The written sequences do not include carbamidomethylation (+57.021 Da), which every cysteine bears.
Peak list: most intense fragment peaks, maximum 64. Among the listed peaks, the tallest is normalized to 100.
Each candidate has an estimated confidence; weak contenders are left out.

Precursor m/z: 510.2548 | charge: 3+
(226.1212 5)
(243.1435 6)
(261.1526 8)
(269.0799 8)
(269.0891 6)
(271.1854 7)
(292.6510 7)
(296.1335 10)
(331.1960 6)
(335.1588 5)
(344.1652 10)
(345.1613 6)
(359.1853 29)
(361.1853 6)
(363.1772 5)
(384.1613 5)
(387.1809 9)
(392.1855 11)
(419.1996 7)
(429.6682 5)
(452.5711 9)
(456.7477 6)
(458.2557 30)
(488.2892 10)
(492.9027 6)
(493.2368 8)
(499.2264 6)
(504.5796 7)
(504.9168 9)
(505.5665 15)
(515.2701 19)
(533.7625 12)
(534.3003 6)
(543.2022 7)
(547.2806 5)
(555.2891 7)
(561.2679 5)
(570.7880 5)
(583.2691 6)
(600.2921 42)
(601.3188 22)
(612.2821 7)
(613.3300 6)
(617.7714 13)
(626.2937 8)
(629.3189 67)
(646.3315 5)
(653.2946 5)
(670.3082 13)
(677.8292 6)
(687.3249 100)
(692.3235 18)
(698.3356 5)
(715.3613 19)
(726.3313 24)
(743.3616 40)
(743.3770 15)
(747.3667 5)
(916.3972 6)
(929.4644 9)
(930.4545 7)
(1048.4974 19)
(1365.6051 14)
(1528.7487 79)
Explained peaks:
| m/z | ion |
|---|---|
| 261.1526 | y2 |
| 600.2921 | y5 |
| 687.3249 | y6 |
| 344.1652 | y6^2 |
| 359.1853 | b3 |
| 458.2557 | b4 |
| 515.2701 | b5 |
| 629.3189 | b6 |
| 743.3616 | b7 |
| 929.4644 | b9 |
| 533.7625 | b10^2 |
| 243.1435 | y2-18 |
| 583.2691 | y5-17 |
| 335.1588 | y6-18^2 |
| 499.2264 | y9-17^2 |
| 726.3313 | b7-17 |
| 363.1772 | b7-18^2 |
| 626.2937 | b12-17^2 |
| 1365.6051 | b13-17 |
| 504.5796 | precursor-17^3 |
| 1528.7487 | precursor |
| 296.1335 | int(SHA) |
| 504.9168 | precursor-17^3 13C |
First choice: RAMVGNNVSHAMNK
Probability: 99%
Modifications: none
Cleavages seen: 9 of 13
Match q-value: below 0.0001
Source protein: Large ribosomal subunit protein bL28 (rpmB, A5F9Z1)
Location: 11-24
Taxon: Flavobacterium johnsoniae
Neutral mass: 1527.743 Da

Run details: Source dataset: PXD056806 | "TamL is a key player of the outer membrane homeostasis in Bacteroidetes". The sample material stems from Flavobacterium johnsoniae. Sample conditions: medium: CYE medium. The peptides result from digestion with trypsin. Instrument used: timsTOF Pro.